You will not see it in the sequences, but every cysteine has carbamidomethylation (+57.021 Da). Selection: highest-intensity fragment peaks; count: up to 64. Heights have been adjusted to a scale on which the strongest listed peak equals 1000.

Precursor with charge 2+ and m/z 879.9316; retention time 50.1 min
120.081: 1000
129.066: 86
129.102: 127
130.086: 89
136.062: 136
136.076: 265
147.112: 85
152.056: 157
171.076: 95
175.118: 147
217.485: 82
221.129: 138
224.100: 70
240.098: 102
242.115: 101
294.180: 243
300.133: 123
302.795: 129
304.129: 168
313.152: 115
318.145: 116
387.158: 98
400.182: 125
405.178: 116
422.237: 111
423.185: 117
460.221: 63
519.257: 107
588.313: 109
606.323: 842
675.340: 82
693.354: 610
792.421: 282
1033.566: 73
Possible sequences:
1) SSFTSSEQLVSPSGAFK [very high]
PTMs: none
Molecular formula: C77H119N19O28
Explained intensity: 68%
Backbone bonds with an ion: 8 of 16
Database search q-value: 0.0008
From protein: Bulb-type lectin domain-containing protein (PROFUN_00707, A0A2P6NU81)
Measured neutral mass: 1757.849 Da
Order not shown by the fragments: S1-T4, S5-E7, Q8-L9, P12-S13, G14-A15
Assigned peaks: 120.08 is immonium F, 129.07 is int. GA, 129.10 is y1-18, 130.09 is y1-17, 147.11 is y1, 224.10 is int. PSG-18, 242.12 is int. PSG, 294.18 is y2, 304.13 is b3-18, 405.18 is b4-18, 422.24 is y4, 423.19 is b4, 588.31 is y6-18, 606.32 is y6, 675.34 is y7-18, 693.35 is y7, 792.42 is y8, 1033.57 is y10

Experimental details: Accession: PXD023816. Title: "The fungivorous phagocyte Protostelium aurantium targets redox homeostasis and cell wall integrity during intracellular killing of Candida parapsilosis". Species listed for the study: Lodderomyces parapsilosis and Planoprotostelium fungivorum. Conditions of this sample: material: amoeba trophozoite cytoplasmic granules; medium: 2 mM phosphate buffer with Candida parapsilosis as food; extract: 2% acetic acid extract of membrane pellet, 10 kDa concentrated. The enzyme used for digestion was trypsin. The experiment used Q Exactive HF as its mass spectrometer.